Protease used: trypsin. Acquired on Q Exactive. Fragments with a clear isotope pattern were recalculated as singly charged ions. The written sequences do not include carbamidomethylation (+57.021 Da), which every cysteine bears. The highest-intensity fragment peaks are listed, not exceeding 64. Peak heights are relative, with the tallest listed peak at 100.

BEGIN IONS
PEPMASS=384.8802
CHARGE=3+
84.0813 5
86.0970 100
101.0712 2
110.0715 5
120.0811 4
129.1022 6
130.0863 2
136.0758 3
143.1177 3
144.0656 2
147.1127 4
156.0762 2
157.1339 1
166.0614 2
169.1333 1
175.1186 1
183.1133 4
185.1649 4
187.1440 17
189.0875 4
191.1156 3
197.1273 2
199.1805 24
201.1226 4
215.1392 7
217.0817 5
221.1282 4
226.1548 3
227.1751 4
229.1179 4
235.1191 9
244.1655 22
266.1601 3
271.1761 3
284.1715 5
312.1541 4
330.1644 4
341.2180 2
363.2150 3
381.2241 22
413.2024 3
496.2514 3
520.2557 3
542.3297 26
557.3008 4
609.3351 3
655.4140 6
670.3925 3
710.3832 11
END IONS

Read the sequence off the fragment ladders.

The precursor m/z of 384.8802 at charge 3+ translates to a neutral mass of 1151.619 Da.

The y ions, taken from the C-terminus, build up from water plus a proton (19.018):
y1 147.1127: +128.0949 = K
y2 284.1715: +137.0588 = H
y3 381.2241: +97.0526 = P
y4 496.2514: +115.0273 = D
y5 609.3351: +113.0837 = L/I
y6 710.3832: +101.0481 = T
Taking the last y ion from MH+ leaves 442.24 = an unread stretch

b series from the N-terminal end, starting value H+ (1.007):
b2 229.1179: +228.1106 = perhaps D + L/I, or E + V, or M + P (order unknown)
b3 330.1644: +101.0465 = T

The complement of y 710.3832 lies 113.09 from b 330.1644: L/I

So far the sequence reads <228.1106>TLTLDPHK, with masses in place of the unread parts. Any L could be I.

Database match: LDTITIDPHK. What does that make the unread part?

228.1106 Da is LD, whose residues add up to 228.111.
Its calculated mass is 1151.619 Da, and the precursor gives 1151.619.

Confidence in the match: high
Labelled peaks:
84.0813 → K-NH3 immonium
86.0970 → L/I immonium
110.0715 → H immonium
129.1022 → y(1)-H2O
130.0863 → y(1)-NH3
147.1127 → y(1)
187.1440 → internal TI-CO
189.0875 → internal DT-CO
191.1156 → y(3)++
197.1273 → internal TI-H2O
201.1226 → a(2)
215.1392 → internal TI
217.0817 → internal DT
229.1179 → b(2)
235.1191 → internal PH
266.1601 → y(2)-H2O
284.1715 → y(2)
312.1541 → b(3)-H2O
330.1644 → b(3)
363.2150 → y(3)-H2O
381.2241 → y(3)
496.2514 → y(4)
609.3351 → y(5)
710.3832 → y(6)